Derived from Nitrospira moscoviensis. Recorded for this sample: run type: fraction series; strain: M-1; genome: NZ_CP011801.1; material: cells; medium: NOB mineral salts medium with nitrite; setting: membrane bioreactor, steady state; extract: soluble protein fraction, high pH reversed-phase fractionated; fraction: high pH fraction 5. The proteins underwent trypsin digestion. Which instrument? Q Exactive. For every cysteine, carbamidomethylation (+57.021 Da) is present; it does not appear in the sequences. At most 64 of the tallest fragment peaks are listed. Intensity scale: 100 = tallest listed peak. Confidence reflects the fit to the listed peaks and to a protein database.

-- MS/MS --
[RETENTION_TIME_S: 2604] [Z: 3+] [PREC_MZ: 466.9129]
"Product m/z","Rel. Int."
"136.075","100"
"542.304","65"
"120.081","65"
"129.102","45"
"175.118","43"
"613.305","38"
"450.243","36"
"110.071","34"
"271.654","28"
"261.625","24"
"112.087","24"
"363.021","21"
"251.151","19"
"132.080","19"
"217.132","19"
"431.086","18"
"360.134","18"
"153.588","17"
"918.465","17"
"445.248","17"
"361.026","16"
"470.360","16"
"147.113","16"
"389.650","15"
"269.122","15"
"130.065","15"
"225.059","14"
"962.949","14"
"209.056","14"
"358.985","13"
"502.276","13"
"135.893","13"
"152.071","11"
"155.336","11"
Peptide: HLQAYPFPGNVR [0.99]
Modifications: none
Calculated monoisotopic mass: 1397.7204 Da
Precursor error: -2.5 ppm
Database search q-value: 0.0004
Taxon: Nitrospira moscoviensis
Precursor neutral mass: 1397.717 Da
Order taken from the database: H1-L2, Q3-A4, P6-F7, G9-V11
Labelled peaks: y1 (175.118); y4 (445.248); y5 (542.304); y5++ (271.654); b2 (251.151); b4 (450.243); b5 (613.305); int(PGN) (269.122); immonium H (110.071); immonium R-NH3 (112.087); immonium F (120.081); immonium Y (136.075)